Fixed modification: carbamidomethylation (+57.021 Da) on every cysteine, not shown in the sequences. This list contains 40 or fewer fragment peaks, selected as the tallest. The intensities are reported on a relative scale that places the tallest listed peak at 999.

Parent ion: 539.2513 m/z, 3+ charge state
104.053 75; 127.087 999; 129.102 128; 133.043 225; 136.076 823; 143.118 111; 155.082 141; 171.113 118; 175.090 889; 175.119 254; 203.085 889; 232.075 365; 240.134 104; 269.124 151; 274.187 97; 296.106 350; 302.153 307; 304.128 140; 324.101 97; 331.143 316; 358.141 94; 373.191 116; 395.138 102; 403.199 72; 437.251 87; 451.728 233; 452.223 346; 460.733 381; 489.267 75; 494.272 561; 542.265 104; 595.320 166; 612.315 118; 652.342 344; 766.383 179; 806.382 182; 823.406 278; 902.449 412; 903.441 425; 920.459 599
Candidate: AMVACYPGNGTGYVR
How sure: confident
Close rivals: -
Mods: only the fixed ones
Formula: C69H106N20O21S2
Intensity explained: 91%
Cleavages seen: 13 of 14
Order taken from the database: A1-M2
Matched peaks: int PG-CO = 127.09, a2+ = 175.09, b2+ = 203.09, imm Y = 136.08, y9+ = 920.46, y4+ = 494.27, y9-H2O+ = 902.45, y9++ = 460.73, int AC = 232.08, int CY-CO = 296.11, y9-NH3++ = 452.22, y6+ = 652.34, int VAC = 331.14, b3+ = 302.15, y8+ = 823.41, y1+ = 175.12, y9-H2O++ = 451.73, imm C(cam) = 133.04, y8-NH3+ = 806.38, y7+ = 766.38, y5+ = 595.32, int PGN = 269.12, int PG = 155.08, int VA = 171.11, b4+ = 373.19, int VA-CO = 143.12, y10++ = 542.27, int ACY = 395.14, int CY = 324.10, y2+ = 274.19, y3+ = 437.25, imm M = 104.05, y8-H2O++ = 403.20

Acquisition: In terms of species, the sample is from Homo sapiens. Peptides were produced with trypsin as the protease. Fragmentation was carried out by HCD.